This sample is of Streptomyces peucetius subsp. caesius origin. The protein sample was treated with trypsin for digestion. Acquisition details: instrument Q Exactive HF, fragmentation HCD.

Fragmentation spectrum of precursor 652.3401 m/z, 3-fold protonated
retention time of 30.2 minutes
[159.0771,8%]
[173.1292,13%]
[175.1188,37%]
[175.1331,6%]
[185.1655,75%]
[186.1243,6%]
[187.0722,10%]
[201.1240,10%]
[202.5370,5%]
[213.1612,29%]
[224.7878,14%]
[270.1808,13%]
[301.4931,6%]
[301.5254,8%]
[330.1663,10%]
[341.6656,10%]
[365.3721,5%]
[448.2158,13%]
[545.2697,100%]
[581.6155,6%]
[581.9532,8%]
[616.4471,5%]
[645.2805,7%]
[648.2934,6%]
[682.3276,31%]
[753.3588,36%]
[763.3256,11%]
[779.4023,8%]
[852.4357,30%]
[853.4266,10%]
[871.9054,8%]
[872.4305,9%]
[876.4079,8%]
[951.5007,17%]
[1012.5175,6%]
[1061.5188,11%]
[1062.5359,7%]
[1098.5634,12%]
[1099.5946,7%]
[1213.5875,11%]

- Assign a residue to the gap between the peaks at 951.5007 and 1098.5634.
  Delta = 147.0627; match: phenylalanine (F) (residue mass 147.0684).

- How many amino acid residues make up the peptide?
  Number of residues: 19.

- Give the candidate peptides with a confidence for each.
    IVGETGGKDFVVAHPSADR, 0.99

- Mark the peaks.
  - TG internal, 159.0771
- y1, 175.1188
- a2, 185.1655
- GK internal, 186.1243
- GE internal, 187.0722
- b2, 213.1612
- b3, 270.1808
- y6(2+), 341.6656
- y4, 448.2158
- y5, 545.2697
- y17(3+), 581.6155
- y17(3+) iso1, 581.9532
- y6, 682.3276
- y7, 753.3588
- y8, 852.4357
- y9, 951.5007
- y10, 1098.5634
- y11, 1213.5875